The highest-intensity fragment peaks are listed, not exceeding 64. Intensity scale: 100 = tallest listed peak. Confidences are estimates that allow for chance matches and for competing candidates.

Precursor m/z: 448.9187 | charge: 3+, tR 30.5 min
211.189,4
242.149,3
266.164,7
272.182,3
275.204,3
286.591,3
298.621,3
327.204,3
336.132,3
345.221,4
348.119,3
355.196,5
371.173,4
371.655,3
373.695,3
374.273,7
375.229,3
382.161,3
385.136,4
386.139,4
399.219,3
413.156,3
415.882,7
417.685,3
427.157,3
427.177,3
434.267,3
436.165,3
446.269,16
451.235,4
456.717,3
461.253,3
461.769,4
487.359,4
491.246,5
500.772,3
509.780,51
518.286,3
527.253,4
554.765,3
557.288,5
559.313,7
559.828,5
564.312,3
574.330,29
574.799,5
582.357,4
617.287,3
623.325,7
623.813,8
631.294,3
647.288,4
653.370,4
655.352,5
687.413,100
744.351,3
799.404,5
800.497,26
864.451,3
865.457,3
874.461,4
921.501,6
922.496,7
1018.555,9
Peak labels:
- y2 +KK, 275.20
- y3 +V, 374.27
- y4 +L, 487.36
- y6(2+) +DF, 375.23
- y8 +GD, 921.50
- y8(2+), 461.25
- y9 +P, 1018.56
- y9(2+), 509.78
- y10(2+) +V, 559.31
- b3 +INV, 327.20
- y9-18(2+), 500.77
- internal-PGDD, 385.14
Assignment: INVPGDDFLVKK [99%]
PTMs: none | Formula: C62H101N15O18 | Precursor mass error: -7.9 ppm | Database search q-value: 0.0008 | Source protein: Sigma 54 modulation protein/ribosomal protein S30EA (yvyD, A0A1G5KGU1) | Protein positions: 58-69 | Observed mass: 1343.734 Da | Order not shown by the fragments: I1-N2, G5-D6, D7-F8

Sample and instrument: Sampled organism(s): Flavobacterium sp. F52. Conditions of this sample: material: whole cells; medium: minimal A medium with glucose. The protease used was trypsin. The mass spectrometer used for acquisition was Orbitrap Fusion.